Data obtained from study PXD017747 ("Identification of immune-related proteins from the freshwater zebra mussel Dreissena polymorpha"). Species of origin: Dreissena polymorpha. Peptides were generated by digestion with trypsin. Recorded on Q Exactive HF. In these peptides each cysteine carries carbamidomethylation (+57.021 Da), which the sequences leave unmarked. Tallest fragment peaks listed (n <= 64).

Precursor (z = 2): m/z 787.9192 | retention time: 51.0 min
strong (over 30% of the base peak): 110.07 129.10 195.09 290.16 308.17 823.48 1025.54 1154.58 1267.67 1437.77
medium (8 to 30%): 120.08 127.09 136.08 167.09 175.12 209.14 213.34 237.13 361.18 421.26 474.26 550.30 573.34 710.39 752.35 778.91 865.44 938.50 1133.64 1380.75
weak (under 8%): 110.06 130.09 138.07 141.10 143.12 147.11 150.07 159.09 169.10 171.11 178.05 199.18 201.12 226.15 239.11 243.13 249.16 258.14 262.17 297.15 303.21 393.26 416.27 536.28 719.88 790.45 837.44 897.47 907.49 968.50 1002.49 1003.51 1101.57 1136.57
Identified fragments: 175.12 [y1]; 361.18 [y3]; 474.26 [y4]; 573.34 [y5]; 710.39 [y6]; 823.48 [y7]; 938.50 [y8]; 1025.54 [y9]; 1154.58 [y10]; 1267.67 [y11]; 1380.75 [y12]; 1437.77 [y13]; 195.09 [b2]; 308.17 [b3]; 421.26 [b4]; 550.30 [b5]; 752.35 [b7]; 865.44 [b8]; 1002.49 [b9]; 1101.57 [b10]; 1136.57 [y10-H2O]; 290.16 [b3-H2O]; 167.09 [a2]; 393.26 [a4]; 837.44 [a8]; 778.91 [precursor-H2O^2+]; 143.12 [internal GL-CO]; 171.11 [internal GL]; 209.14 [internal HV-CO]; 237.13 [internal HV]; 243.13 [internal LE]; 110.07 [immonium H]
Match: HGLLESDIHVLGER
Certainty: 99%
Other possibilities: none
PTMs: none; Elemental formula: C68H111N21O22; Calculated monoisotopic mass: 1573.8213 Da; Bonds covered: 12 of 13; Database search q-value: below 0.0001; Taxon: Dreissena polymorpha; Neutral mass: 1573.824 Da